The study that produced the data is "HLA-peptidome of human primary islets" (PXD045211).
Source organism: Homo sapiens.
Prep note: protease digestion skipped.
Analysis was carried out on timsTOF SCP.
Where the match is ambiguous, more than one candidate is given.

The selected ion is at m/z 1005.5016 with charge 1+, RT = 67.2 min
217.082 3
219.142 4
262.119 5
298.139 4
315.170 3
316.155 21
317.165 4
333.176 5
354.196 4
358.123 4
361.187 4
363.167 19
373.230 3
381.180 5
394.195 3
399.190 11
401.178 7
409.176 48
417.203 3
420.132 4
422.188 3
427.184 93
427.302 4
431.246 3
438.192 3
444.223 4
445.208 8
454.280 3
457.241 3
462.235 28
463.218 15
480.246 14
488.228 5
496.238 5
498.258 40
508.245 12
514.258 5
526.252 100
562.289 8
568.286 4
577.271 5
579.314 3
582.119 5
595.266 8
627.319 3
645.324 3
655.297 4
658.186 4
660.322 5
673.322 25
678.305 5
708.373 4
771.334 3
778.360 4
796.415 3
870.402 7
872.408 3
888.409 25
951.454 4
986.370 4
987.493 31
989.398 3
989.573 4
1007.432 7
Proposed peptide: (-17.03)-QVSEVFNTV
Est. probability: 99%
Next best: none found
Chemical formula: C45H68N10O16
Theoretical neutral mass: 1004.4815 Da
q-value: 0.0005
Source protein: Ras-related protein Rab-17 (RAB17, Q9H0T7)
Protein's organism: Homo sapiens
Observed mass: 1004.494 Da
Residues whose order the peaks leave open: Q1-S3, N7-T8
Identified fragments:
  526.252 b5
  427.184 b4
  409.176 b4-H2O
  498.258 a5
  987.493 prec-H2O
  462.235 y4-H2O
  888.409 b8
  673.322 b6
  316.155 int(VSE)
  363.167 int(FNT)
  463.218 y4-NH3
  480.246 y4
  508.245 b5-H2O
  399.190 a4
  562.289 y5-NH3
  870.402 b8-H2O
  262.119 int(FN)
  333.176 y3
  778.360 y7-NH3
  361.187 int(VFN)
  298.139 b3
  579.314 y5
  315.170 y3-H2O
  217.082 int(SE)
  645.324 a6